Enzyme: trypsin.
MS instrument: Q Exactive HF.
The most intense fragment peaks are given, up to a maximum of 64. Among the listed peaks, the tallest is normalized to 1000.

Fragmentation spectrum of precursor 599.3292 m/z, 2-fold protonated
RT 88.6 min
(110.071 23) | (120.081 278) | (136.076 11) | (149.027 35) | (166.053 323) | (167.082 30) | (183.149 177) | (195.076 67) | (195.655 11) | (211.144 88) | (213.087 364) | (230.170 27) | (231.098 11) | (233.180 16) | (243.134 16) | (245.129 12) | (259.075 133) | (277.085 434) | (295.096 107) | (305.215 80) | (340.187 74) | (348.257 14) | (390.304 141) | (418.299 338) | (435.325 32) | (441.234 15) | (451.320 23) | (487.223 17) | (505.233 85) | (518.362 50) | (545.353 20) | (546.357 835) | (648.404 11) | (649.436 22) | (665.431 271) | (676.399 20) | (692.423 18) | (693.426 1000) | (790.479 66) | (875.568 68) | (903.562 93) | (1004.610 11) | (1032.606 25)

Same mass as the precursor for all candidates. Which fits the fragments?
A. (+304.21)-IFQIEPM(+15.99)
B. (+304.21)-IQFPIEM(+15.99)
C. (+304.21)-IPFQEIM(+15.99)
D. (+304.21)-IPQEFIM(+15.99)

B
Compare the matched b and y ions: 5 for A, 9 for B, 4 for C and 3 for D.

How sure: confident
Labelled peaks: 120.081 imm(F) | 166.053 y1 | 183.149 int. PI-CO | 211.144 int. PI | 231.098 y2-CH4SO | 243.134 int. IE | 245.129 int. FP | 277.085 y2-H2O | 295.096 y2 | 305.215 tag ion | 340.187 int. PIE | 390.304 a1 | 418.299 b1 | 441.234 y4-CH4SO | 487.223 y4-H2O | 505.233 y4 | 518.362 a2 | 546.357 b2 | 665.431 a3 | 676.399 b3-NH3 | 693.426 b3 | 790.479 b4 | 875.568 a5 | 903.562 b5 | 1004.610 a6 | 1032.606 b6